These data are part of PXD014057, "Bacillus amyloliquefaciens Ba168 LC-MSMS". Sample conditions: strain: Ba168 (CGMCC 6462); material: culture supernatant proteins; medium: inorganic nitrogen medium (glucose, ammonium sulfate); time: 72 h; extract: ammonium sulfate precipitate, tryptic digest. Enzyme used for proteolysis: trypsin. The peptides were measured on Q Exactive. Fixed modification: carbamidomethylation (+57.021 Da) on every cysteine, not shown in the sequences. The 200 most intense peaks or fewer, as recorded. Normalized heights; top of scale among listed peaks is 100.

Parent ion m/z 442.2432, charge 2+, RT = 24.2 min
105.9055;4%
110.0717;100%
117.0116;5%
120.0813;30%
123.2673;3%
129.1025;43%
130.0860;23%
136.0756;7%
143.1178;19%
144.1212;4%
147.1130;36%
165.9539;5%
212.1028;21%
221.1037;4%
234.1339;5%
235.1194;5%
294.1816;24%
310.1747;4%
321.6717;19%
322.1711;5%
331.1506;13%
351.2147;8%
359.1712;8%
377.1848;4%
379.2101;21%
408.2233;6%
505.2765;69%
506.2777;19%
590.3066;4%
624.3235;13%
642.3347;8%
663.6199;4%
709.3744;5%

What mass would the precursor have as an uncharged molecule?
Evaluating 2 × (m/z − 1.00728) gives 882.472 Da.

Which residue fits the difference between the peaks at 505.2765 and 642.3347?
The separation is 137.0582, consistent with histidine (H) at residue mass 137.0589.

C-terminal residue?
K, that is, lysine.

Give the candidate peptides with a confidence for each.
AGIHPNFK
Confidence: 99%

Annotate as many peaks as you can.
ion	m/z
y1	147.1130
y2	294.1816
y3	408.2233
y4	505.2765
y5	642.3347
y5(2+)	321.6717
b4	379.2101
b6	590.3066
y1-H2O	129.1025
y1-NH3	130.0860
a4	351.2147
int(PN)	212.1028
int(HP)	235.1194
int(PNF)	359.1712
imm. H	110.0717
imm. F	120.0813
y5(2+)+i	322.1711
y4+i	506.2777